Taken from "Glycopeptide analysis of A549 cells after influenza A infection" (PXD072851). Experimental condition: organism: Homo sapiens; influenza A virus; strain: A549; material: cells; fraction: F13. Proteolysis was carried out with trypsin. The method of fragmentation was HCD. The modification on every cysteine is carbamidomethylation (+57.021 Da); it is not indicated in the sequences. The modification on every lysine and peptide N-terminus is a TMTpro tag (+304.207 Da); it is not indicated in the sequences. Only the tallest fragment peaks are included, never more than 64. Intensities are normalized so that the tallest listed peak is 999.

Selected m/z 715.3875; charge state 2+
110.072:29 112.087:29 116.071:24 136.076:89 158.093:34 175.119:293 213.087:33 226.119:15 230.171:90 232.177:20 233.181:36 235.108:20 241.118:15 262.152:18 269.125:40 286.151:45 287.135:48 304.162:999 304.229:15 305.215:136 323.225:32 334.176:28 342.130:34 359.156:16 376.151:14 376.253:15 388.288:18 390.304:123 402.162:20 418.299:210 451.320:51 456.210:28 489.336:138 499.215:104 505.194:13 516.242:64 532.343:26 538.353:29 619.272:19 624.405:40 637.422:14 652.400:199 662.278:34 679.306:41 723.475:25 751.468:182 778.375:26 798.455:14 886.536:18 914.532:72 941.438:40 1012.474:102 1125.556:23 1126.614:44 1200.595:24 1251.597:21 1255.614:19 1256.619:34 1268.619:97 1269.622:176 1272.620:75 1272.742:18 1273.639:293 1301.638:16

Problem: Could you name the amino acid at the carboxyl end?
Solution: Arginine, symbol R.

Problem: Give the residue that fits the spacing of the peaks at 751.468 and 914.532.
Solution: A residue mass of 163.063, that of tyrosine (Y), matches the observed gap of 163.064.

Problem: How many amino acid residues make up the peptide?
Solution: Its length is 9 residues.

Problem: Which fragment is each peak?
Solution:
  175.12 y1
  304.16 y2
  516.24 y4
  679.31 y5
  778.38 y6
  941.44 y7
  1012.47 y8
  418.30 b1
  489.34 b2
  652.40 b3
  751.47 b4
  914.53 b5
  1126.61 b7
  158.09 y1-NH3
  286.15 y2-H2O
  287.14 y2-NH3
  402.16 y3-NH3
  499.22 y4-NH3
  662.28 y5-NH3
  390.30 a1
  624.41 a3
  723.48 a4
  886.54 a5
  213.09 int. PD
  235.11 int. AY
  334.18 int. AYV
  342.13 int. PDE
  376.15 int. YPD
  505.19 int. YPDE
  112.09 imm(R-NH3)
  136.08 imm(Y)
  305.22 tag ion

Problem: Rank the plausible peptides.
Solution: IAYVYPDER, probability 99%